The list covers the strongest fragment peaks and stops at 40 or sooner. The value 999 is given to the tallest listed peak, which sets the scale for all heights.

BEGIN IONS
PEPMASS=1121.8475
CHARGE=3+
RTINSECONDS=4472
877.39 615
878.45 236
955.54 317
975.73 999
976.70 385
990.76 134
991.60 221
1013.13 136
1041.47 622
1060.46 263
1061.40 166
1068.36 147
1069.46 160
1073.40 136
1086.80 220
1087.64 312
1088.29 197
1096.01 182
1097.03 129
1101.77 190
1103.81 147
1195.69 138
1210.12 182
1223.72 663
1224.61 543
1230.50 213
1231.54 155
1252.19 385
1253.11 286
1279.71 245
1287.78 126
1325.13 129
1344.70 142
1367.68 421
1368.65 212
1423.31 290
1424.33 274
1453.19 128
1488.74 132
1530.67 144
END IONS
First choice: [Carbamidomethyl]-GGAFEGTLQGPFGHGYGEGAGEGIDDAEWVVAR (20%); or GGAFEGTLQGPFGH[Carbamidomethyl]GYGEGAGEGIDDAEWVVAR (5%)
Explained peaks (first sequence):
y19++ 975.73
y30+++ 1041.47
y9 1060.46
y9 isotope 1061.40
y21++ 1073.40
b23++ 1096.01
b25++ 1210.12
y24++ 1223.72
y11 1230.50
y11 isotope 1231.54
y25++ 1287.78
b28++ 1367.68
y28++ 1423.31

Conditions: enzyme=trypsin. The technique used to fragment the peptides was CID. Fragment masses are of low resolution, good to about 0.5 m/z.